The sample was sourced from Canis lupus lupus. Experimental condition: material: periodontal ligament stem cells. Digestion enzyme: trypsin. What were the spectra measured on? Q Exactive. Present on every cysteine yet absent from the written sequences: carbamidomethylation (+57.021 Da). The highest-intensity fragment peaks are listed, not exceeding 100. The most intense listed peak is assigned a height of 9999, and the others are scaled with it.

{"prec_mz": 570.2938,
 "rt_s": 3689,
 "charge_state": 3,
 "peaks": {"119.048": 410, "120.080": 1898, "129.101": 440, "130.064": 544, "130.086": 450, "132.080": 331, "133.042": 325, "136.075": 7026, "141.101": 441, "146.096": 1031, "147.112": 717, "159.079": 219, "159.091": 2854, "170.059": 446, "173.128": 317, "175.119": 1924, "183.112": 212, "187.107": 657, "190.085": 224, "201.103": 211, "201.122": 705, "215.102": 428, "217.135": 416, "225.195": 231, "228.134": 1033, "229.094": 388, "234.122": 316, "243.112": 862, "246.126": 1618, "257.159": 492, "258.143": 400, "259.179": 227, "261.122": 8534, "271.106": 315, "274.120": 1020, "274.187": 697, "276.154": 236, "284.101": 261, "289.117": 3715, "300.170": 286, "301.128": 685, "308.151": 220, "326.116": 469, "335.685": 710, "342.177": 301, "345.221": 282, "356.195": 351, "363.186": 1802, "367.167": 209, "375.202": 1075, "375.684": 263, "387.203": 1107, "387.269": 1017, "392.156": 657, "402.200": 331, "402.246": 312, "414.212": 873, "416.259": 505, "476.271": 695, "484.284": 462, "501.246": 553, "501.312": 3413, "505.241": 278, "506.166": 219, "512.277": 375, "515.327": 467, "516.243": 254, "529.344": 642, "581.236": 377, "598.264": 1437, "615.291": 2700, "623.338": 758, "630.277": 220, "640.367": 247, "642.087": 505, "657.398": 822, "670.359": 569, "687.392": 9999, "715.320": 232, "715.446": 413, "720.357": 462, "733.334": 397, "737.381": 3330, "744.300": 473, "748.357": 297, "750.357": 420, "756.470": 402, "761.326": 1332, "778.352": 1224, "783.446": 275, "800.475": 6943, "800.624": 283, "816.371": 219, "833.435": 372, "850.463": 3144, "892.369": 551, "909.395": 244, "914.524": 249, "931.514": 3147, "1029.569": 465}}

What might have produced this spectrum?
CLLNNYMIWNLVR, very strong

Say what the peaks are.
m/z 133.042: a1
m/z 136.075: imm Y
m/z 159.091: imm W
m/z 175.119: y1
m/z 228.134: internal LN
m/z 229.094: internal NN
m/z 246.126: a2
m/z 257.159: y2-NH3
m/z 274.120: b2
m/z 274.187: y2
m/z 300.170: internal IW
m/z 301.128: internal WN
m/z 335.685: y5-NH3++
m/z 342.177: internal LNN
m/z 387.203: b3
m/z 387.269: y3
m/z 392.156: internal NNY
m/z 414.212: internal IWN
m/z 484.284: y4-NH3
m/z 501.246: b4
m/z 501.312: y4
m/z 505.241: internal LNNY
m/z 598.264: b5-NH3
m/z 615.291: b5
m/z 670.359: y5-NH3
m/z 687.392: y5
m/z 750.357: a6
m/z 761.326: b6-NH3
m/z 778.352: b6
m/z 783.446: y6-NH3
m/z 800.475: y6
m/z 892.369: b7-NH3
m/z 909.395: b7
m/z 931.514: y7
Looks chimeric with: DVLSGPLDSAVQLAGLR (3+), giving b2 215.102, y3 345.221, y4 416.259, y5 529.344, y6 657.398, y7 756.470, y10 1029.569